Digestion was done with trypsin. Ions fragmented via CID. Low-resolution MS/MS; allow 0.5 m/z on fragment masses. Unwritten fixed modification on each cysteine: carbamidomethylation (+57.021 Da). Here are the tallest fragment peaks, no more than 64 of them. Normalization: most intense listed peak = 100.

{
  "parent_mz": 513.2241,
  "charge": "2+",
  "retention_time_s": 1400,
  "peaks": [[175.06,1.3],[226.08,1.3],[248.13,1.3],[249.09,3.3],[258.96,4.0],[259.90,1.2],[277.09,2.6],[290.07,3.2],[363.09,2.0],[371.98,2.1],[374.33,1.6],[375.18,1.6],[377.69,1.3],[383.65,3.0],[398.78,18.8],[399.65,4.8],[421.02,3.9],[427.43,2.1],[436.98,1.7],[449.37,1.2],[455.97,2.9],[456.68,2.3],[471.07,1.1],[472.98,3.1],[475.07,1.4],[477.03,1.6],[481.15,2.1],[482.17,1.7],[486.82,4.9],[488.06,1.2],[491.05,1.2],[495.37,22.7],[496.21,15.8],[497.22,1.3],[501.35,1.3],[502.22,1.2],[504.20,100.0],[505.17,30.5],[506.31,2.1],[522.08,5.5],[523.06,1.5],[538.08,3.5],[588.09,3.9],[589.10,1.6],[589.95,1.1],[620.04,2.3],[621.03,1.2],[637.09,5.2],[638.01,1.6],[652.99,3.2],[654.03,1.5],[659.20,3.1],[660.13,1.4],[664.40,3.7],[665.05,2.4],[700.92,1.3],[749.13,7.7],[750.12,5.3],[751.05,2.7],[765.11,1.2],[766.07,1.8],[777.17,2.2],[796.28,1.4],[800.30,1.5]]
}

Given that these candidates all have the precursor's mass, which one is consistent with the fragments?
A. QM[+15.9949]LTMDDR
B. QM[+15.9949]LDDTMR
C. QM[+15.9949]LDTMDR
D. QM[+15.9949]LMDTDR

QM[+15.9949]LDTMDR, candidate C.

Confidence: 95%
Fragment ions: y2 290.07, y3 421.02, y4 522.08, y5 637.09, y5-NH3 620.04, b2-NH3 258.96, b3-NH3 371.98, b5-NH3 588.09, prec-H2O²⁺ 504.20, y4+i 523.06, b5-NH3+i 589.10, y5-NH3+i 621.03, y5+i 638.01